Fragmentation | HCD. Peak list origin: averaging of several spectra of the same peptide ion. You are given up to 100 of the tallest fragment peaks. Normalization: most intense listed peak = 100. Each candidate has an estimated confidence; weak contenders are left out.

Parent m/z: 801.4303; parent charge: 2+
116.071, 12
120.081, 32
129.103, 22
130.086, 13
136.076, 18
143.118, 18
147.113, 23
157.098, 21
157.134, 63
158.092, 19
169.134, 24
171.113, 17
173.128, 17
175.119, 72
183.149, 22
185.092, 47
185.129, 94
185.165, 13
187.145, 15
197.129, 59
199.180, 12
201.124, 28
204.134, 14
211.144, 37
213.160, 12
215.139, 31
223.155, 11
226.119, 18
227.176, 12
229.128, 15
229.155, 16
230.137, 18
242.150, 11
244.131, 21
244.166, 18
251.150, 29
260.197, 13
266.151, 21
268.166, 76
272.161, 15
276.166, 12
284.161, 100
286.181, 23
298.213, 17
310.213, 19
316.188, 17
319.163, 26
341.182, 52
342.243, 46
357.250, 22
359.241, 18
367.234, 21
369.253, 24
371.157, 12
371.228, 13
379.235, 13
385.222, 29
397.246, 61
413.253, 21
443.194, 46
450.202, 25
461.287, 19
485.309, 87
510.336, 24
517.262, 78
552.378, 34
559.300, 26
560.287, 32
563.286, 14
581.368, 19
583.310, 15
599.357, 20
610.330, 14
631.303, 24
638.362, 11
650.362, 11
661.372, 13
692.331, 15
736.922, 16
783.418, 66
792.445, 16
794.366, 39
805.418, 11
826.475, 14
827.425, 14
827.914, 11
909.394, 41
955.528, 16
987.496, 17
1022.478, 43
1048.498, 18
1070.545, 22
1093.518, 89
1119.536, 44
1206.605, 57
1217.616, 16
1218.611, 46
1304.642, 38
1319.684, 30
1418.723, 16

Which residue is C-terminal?
K, that is, lysine.

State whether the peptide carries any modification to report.
None to report.

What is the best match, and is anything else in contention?
ALISFDENLNPQLK
Probability: 0.99

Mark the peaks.
120.08: F immonium
129.10: y1-H2O
130.09: y1-NH3
147.11: y1
157.13: a2
185.13: b2
260.20: y2
298.21: b3
367.23: b4-H2O
371.23: y3-NH3
485.31: y4
599.36: y5
826.48: y7
955.53: y8
1070.55: y9
1217.62: y10
1304.64: y11

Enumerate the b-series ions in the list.
b2 and b3.

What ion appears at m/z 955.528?
The signal at m/z 955.528 is annotated y8: the last 8 residues (ENLNPQLK), charge 1+.

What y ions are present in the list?
y1, y2, y4, y5, y7, y8, y9, y10 and y11.